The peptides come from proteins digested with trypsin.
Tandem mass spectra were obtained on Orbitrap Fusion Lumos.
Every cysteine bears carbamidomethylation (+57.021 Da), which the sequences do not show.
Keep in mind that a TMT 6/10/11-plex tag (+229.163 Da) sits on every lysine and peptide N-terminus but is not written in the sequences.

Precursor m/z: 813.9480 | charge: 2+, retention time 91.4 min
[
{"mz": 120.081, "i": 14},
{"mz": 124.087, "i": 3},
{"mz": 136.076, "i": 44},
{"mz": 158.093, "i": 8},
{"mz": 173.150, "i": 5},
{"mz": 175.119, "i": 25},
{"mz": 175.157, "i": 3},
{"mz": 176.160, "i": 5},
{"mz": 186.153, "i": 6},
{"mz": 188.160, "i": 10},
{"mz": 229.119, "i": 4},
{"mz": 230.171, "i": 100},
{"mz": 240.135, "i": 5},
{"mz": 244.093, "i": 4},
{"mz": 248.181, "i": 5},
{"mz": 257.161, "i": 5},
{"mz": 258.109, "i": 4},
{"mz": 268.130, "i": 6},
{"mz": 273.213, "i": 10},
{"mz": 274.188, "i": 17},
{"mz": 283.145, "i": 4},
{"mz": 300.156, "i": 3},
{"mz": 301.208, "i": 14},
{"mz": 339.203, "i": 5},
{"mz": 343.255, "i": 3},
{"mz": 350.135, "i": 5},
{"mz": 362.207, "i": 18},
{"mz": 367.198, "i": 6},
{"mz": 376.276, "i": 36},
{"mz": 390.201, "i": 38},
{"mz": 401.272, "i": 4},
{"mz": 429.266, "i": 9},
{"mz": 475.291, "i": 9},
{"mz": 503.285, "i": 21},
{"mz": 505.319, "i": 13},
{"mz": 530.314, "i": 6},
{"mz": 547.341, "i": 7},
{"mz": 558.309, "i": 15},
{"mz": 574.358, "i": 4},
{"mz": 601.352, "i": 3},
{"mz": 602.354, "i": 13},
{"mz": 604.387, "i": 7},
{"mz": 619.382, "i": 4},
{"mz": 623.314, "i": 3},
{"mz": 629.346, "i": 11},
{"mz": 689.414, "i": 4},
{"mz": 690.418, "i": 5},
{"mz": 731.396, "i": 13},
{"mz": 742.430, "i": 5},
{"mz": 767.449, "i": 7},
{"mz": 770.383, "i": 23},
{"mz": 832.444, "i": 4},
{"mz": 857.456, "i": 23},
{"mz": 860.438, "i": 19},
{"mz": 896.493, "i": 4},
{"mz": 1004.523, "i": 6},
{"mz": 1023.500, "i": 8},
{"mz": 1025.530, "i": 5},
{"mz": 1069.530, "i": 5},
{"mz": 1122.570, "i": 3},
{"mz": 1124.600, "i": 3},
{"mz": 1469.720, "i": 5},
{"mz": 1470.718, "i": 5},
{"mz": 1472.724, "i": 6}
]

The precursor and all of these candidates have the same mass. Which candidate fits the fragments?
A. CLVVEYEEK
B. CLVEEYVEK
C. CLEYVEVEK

Candidate B. Per candidate, the matched b and y ions number 8 for A, 14 for B and 8 for C.

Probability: 99%
Matched peaks: 376.276: y1, 505.319: y2, 604.387: y3, 767.449: y4, 896.493: y5, 1025.530: y6, 1124.600: y7, 390.201: b1, 503.285: b2, 602.354: b3, 731.396: b4, 860.438: b5, 1023.500: b6, 1122.570: b7, 362.207: a1, 475.291: a2, 574.358: a3, 832.444: a5, 136.076: Y immonium, 230.171: tag ion